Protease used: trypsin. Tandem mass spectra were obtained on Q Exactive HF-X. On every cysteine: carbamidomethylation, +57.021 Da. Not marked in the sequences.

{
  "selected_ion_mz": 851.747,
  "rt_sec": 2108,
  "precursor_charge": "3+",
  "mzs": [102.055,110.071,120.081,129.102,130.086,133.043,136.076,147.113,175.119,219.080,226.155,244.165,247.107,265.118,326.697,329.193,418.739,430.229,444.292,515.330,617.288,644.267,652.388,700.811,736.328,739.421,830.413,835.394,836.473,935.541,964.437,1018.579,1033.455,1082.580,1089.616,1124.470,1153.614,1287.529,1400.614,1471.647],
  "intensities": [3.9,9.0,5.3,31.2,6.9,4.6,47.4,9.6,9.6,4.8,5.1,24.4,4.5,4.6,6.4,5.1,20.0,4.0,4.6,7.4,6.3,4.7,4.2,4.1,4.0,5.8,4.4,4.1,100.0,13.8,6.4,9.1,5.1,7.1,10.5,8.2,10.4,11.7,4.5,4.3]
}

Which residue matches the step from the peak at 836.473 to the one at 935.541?
Subtraction gives 99.068, which matches the residue mass of valine (V) (99.068).

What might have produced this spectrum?
KSVDNYQECYLAM[Oxidation]VPSHAVVAR
Posterior probability: 99%

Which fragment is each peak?
102.06 = immonium E | 110.07 = immonium H | 133.04 = immonium C(cam) | 136.08 = immonium Y | 175.12 = y1 | 219.08 = internal AM[Oxidation] | 326.70 = y6++ | 418.74 = y8++ | 430.23 = b4 | 444.29 = y4 | 515.33 = y5 | 644.27 = b10++ | 652.39 = y6 | 700.81 = b11++ | 736.33 = b12++ | 739.42 = y7 | 830.41 = prec-CH4SO+++ | 835.39 = b7 | 836.47 = y8 | 935.54 = y9 | 964.44 = b8 | 1018.58 = y10-CH4SO | 1082.58 = y10 | 1089.62 = y11-CH4SO | 1124.47 = b9 | 1153.61 = y11 | 1287.53 = b10 | 1400.61 = b11 | 1471.65 = b12

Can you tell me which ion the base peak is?
That's y8 at m/z 836.473, in other words the last 8 residues (PSHAVVAR), charge 1+.

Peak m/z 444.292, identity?
m/z: 444.292 | Ion: y4 | Description: the last 4 residues (VVAR), charge 1+

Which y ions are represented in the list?
y1, y4, y5, y6, y7, y8, y9, y10 and y11.

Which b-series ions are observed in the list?
b4, b7, b8, b9, b10, b11 and b12.